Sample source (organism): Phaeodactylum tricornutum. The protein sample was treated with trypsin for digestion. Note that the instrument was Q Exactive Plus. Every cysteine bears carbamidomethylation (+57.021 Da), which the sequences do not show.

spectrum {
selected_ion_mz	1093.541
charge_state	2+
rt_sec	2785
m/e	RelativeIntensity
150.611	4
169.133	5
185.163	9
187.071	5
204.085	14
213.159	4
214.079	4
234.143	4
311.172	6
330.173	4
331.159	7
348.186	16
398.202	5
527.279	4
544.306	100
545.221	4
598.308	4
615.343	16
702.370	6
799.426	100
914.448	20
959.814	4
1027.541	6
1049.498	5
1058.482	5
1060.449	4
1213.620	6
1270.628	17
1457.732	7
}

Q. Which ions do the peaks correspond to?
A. 799.426 is y8; 544.306 is y5; 914.448 is y9; 1270.628 is y12; 615.343 is y6; 348.186 is y3; 185.163 is a2; 331.159 is y3-NH3; 1027.541 is y10; 311.172 is int PVN; 1213.620 is y11; 702.370 is y7; 398.202 is int PVNS; 187.071 is int GE; 234.143 is y2; 527.279 is y5-NH3; 213.159 is b2; 598.308 is y6-NH3; 330.173 is y3-H2O

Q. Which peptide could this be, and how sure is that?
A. LVSGSQGTGEGWIDPSAPVNSK [99%]

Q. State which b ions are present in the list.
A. b2.

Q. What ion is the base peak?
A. m/z 799.426, ion y8, the last 8 residues (PSAPVNSK), charge 1+.

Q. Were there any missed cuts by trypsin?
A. None present.

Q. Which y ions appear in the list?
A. y2, y3, y5, y6, y7, y8, y9, y10, y11 and y12.